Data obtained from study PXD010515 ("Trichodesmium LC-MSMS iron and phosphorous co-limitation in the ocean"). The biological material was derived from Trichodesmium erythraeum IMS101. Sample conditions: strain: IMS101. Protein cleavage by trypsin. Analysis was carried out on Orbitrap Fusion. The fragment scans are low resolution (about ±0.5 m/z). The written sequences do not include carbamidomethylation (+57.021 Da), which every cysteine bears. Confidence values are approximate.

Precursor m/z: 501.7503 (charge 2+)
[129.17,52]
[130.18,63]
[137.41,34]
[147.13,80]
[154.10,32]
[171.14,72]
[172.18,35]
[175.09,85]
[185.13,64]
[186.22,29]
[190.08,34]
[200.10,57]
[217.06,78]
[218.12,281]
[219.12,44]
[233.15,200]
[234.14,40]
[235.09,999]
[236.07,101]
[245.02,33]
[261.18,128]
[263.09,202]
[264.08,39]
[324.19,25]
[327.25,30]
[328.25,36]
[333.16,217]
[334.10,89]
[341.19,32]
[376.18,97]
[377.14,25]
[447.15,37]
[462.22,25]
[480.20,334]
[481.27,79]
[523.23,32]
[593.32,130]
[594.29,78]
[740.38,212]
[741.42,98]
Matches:
1. DFFIFDAK (prob. 0.99)
PTMs: none; Chemical formula: C50H67N9O13; Error: +0.2 ppm; Share of listed intensity explained: 65%; Cleavages seen: 6 of 7; Protein match: Na-Ca exchanger/integrin-beta4 (Tery_3408, Q10Z15); Residues: 74-81; Neutral mass: 1001.486 Da
Explained peaks: a2 = 235.09; y4 = 480.20; y2 = 218.12; y3 = 333.16; y6 = 740.38; b2 = 263.09; y5 = 593.32; y6 M+1 = 741.42; y1 = 147.13; y4 M+1 = 481.27; y2-H2O = 200.10; y1-H2O = 129.17; b2-H2O = 245.02; b4 = 523.23; y4-H2O = 462.22